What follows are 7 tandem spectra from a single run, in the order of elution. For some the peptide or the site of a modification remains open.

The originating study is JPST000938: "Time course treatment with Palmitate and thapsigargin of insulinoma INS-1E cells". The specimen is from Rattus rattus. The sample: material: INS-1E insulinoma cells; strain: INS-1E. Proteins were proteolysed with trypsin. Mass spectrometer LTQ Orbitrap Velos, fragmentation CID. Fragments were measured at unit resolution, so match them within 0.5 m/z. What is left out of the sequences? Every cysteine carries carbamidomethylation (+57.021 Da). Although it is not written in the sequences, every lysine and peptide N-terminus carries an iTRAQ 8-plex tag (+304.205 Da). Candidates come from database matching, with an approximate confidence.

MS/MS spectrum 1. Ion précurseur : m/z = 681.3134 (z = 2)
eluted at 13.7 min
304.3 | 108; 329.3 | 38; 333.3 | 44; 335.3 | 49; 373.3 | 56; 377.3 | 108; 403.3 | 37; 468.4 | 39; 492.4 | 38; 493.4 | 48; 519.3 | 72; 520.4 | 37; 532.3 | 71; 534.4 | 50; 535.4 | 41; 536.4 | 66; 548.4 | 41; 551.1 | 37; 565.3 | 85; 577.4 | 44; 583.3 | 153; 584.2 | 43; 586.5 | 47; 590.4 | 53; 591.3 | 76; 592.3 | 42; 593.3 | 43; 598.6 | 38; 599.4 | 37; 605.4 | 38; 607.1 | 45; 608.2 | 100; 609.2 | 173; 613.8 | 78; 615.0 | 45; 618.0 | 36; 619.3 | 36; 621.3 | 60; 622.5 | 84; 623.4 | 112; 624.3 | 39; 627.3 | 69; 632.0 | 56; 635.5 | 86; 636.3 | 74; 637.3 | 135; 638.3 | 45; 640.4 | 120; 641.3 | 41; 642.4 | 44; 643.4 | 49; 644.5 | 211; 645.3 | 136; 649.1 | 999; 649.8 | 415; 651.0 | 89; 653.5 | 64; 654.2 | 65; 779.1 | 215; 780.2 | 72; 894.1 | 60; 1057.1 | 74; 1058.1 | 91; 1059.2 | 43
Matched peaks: {"304.3": "y2 +ER", "779.1": "y7", "894.1": "y8 +D", "583.3": "b2 +M[Dioxidation]D", "654.2": "b3 +A", "565.3": "b2-18", "584.2": "b2+i", "780.2": "y7+i"}
Top hit: M[Dioxidation]DASSTEER
Confidence: about even

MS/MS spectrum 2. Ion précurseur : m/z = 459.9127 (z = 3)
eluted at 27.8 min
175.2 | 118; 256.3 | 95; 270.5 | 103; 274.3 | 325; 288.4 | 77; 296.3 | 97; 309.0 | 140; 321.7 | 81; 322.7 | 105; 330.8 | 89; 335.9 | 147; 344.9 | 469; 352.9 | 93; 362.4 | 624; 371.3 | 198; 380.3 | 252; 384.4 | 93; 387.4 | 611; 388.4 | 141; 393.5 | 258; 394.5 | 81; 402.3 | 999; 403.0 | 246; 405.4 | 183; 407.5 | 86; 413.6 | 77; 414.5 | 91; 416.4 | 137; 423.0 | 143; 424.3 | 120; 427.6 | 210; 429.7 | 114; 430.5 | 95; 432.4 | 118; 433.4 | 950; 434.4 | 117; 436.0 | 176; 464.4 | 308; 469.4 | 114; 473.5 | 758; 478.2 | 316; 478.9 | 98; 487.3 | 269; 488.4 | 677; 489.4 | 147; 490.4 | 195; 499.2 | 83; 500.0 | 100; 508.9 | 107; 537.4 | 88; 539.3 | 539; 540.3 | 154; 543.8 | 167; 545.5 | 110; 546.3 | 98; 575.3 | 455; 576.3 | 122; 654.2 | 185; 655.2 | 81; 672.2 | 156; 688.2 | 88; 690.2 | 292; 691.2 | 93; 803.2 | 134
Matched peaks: {"175.2": "y1 +R", "274.3": "y2 +V", "387.4": "y3 +L", "488.4": "y4 +T", "575.3": "y5 +S", "288.4": "y5^2", "473.5": "y9^2", "508.9": "y10^2 +A", "362.4": "b1 +G", "433.4": "b2 +A", "490.4": "b3 +G", "344.9": "b5^2 +TD[Dehydrated]", "402.3": "b6^2 +D", "256.3": "y2-18", "405.4": "a2", "388.4": "y3+i", "434.4": "b2+i", "489.4": "y4+i", "576.3": "y5+i"}
Top hit: GAGTD[Dehydrated]DSTLVR
Confidence: about even
Close rivals: GAGTDD[Dehydrated]STLVR [less likely]; GAGT[Dehydrated]DDSTLVR [less likely]
Positional isomers that this scan does not fully resolve.

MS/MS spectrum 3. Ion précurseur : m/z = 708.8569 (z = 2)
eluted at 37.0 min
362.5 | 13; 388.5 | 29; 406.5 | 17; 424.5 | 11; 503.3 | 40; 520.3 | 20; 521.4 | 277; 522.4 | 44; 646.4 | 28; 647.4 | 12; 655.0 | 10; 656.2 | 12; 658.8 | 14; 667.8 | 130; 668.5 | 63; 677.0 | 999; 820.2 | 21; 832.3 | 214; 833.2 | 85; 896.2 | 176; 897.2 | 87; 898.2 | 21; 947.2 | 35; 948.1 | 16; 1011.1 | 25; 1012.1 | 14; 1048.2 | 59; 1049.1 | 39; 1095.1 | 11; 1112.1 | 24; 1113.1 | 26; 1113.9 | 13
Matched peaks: {"896.2": "y7", "1011.1": "y8 +N[Deamidated]", "521.4": "b2 +TN[Deamidated]", "820.2": "b5 +GEI", "503.3": "b2-18", "522.4": "b2+i", "897.2": "y7+i", "1012.1": "y8+i"}
Top hit: TN[Deamidated]GEIFQM[Oxidation]R
Confidence: highly likely
Modifications: deamidation on N2 and oxidation on M8 | Molecular formula: C53[13C]7H97N16[15N]O20S | Calculated mass: 1415.7022 Da | Precursor mass error: -2.1 ppm | Explained intensity: 26% | Cleavages seen: 3 of 8

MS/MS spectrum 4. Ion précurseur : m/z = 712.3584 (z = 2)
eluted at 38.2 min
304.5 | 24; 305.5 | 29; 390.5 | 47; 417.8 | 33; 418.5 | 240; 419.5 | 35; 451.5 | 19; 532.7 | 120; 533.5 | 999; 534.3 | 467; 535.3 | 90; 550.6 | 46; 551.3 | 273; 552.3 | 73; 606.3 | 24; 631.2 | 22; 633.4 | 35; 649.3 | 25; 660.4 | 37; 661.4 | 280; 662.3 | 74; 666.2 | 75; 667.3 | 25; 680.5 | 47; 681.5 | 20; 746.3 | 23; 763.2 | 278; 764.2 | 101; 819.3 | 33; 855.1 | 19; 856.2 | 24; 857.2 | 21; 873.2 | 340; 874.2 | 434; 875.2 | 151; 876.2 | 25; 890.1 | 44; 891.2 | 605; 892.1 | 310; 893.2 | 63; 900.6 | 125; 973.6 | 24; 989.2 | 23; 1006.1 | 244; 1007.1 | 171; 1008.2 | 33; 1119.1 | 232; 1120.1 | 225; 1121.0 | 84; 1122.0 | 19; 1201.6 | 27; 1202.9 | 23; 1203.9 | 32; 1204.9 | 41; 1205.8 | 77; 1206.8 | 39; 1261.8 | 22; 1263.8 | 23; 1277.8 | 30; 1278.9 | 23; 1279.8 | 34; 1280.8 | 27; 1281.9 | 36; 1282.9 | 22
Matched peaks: {"551.3": "y4", "666.2": "y5 +D", "763.2": "y6 +P", "891.2": "y7 +Q", "1006.1": "y8 +D", "533.5": "b2 +LD", "661.4": "b3 +Q", "873.2": "b5 +PD", "649.3": "y5-17", "746.3": "y6-17", "874.2": "y7-17", "633.4": "a3", "534.3": "b2+i", "552.3": "y4+i", "662.3": "b3+i", "667.3": "y5+i", "764.2": "y6+i", "875.2": "y7-17+i", "892.1": "y7+i", "1007.1": "y8+i"}
Top hit: LDQPDW[Dioxidation]TGR
Confidence: highly likely
Modifications: dioxidation on W6 | Molecular formula: C54[13C]7H94N17[15N]O21 | Calculated mass: 1422.7046 Da | Precursor mass error: -1.7 ppm | Explained intensity: 69% | Cleavages seen: 5 of 8

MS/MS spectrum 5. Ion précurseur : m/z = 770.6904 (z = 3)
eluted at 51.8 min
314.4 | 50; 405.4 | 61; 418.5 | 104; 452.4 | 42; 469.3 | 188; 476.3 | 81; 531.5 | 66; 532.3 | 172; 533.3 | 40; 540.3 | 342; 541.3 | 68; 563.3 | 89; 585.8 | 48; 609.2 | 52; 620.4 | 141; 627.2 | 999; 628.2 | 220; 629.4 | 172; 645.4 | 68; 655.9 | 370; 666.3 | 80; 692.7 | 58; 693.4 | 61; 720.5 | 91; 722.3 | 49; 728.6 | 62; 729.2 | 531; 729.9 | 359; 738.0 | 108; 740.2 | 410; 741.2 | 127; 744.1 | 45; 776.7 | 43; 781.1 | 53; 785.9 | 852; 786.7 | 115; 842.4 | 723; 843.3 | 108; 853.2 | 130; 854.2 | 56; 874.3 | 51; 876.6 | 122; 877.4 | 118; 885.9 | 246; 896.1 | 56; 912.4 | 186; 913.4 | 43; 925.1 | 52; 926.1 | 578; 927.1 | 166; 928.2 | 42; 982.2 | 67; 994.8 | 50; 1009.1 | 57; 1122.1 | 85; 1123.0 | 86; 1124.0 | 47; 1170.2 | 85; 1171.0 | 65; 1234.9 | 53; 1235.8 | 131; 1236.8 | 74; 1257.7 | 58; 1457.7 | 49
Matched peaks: {"469.3": "y3 +M[Dioxidation]MR", "540.3": "y4 +A", "627.2": "y5 +S", "314.4": "y5^2", "740.2": "y6 +L", "853.2": "y7 +L", "982.2": "y8 +E", "692.7": "y12^2", "926.1": "b5", "1170.2": "b7 +PF", "1257.7": "b8 +S", "1457.7": "b10 +AE", "729.2": "b10^2", "785.9": "b11^2 +L", "842.4": "b12^2 +L", "885.9": "b13^2 +S", "609.2": "y5-18", "722.3": "y6-18", "563.3": "b2-18", "620.4": "b8-18^2", "655.9": "b9-18^2", "720.5": "b10-18^2", "912.4": "b14-18^2", "541.3": "y4+i", "628.2": "y5+i", "741.2": "y6+i", "854.2": "y7+i", "927.1": "b5+i"}
Top hit: M[Oxidation]EDTEPFSAELLSAM[Dioxidation]MR
Confidence: about even
Close rivals: M[Oxidation]EDTEPFSAELLSAMM[Dioxidation]R [about even]
Positional isomers that this scan does not fully resolve.

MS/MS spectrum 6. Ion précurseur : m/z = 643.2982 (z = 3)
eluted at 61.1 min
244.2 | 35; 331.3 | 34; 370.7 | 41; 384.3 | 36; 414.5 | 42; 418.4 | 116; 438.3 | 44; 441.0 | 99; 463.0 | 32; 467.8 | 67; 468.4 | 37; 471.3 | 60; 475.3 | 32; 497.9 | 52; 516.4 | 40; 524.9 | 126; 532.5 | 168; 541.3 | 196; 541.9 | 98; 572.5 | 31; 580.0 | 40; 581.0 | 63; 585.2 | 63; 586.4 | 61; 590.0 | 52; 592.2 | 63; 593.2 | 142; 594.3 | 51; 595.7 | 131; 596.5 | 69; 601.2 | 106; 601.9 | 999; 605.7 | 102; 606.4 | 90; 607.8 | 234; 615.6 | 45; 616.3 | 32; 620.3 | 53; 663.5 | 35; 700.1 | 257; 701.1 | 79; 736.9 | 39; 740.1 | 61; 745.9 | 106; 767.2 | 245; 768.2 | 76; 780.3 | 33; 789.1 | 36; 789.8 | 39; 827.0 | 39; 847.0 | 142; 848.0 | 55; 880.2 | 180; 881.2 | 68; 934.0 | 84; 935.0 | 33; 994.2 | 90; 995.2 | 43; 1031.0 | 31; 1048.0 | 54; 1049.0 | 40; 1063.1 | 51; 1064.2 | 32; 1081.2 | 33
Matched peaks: {"700.1": "y5", "847.0": "y6 +F", "934.0": "y7 +S", "1048.0": "y8 +N", "524.9": "y8^2", "581.0": "y9^2 +L", "620.3": "b3 +ISD", "767.2": "b4 +F", "880.2": "b5 +L", "994.2": "b6 +N", "1081.2": "b7 +S", "541.3": "b7^2", "601.9": "b3-18", "605.7": "b8-18^2", "592.2": "a3", "701.1": "y5+i", "768.2": "b4+i", "848.0": "y6+i", "881.2": "b5+i", "935.0": "y7+i", "995.2": "b6+i", "1049.0": "y8+i"}
Top hit: ISDFLNSFDM[Dioxidation]SCR
Confidence: highly likely
Modifications: dioxidation on M10 | Molecular formula: C74[13C]7H126N21[15N]O28S2 | Calculated mass: 1926.8759 Da | Precursor mass error: -1.6 ppm | Explained intensity: 53% | Cleavages seen: 6 of 12

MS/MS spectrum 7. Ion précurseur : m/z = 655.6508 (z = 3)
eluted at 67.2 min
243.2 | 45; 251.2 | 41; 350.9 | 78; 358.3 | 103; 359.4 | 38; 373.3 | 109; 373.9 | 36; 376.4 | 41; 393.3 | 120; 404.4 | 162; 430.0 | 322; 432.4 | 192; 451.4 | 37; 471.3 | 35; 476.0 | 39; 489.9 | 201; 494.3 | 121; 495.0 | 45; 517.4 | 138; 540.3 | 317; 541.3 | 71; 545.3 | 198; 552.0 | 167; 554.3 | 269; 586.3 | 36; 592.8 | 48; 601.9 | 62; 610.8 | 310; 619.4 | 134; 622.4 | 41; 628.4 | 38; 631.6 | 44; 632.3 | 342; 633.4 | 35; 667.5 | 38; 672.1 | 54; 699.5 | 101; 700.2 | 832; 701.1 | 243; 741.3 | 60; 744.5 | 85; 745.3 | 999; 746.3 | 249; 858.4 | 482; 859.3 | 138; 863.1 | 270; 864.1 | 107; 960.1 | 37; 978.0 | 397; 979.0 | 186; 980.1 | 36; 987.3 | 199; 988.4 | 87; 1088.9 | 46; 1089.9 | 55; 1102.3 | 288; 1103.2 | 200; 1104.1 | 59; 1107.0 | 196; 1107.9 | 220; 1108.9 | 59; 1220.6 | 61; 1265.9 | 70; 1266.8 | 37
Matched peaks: {"540.3": "y3 +M[Oxidation]W[Dioxidation]R", "700.2": "y4 +C", "863.1": "y5 +Y", "432.4": "y5^2", "978.0": "y6 +D", "489.9": "y6^2", "1107.0": "y7 +E", "554.3": "y7^2", "610.8": "y8^2 +L", "517.4": "b2 +VL", "632.3": "b3 +D", "745.3": "b4 +I", "373.3": "b4^2", "858.4": "b5 +L", "987.3": "b6 +E", "494.3": "b6^2", "1102.3": "b7 +D", "552.0": "b7^2", "541.3": "y3+i", "701.1": "y4+i", "746.3": "b4+i", "859.3": "b5+i", "864.1": "y5+i", "979.0": "y6+i", "988.4": "b6+i", "1103.2": "b7+i"}
Top hit: VLDILEDYCM[Oxidation]W[Dioxidation]R
Confidence: highly likely
Modifications: oxidation on M10 and dioxidation on W11 | Molecular formula: C79[13C]7H133N20[15N]O27S2 | Calculated mass: 1963.9326 Da | Precursor mass error: -1.1 ppm | Explained intensity: 72% | Cleavages seen: 8 of 11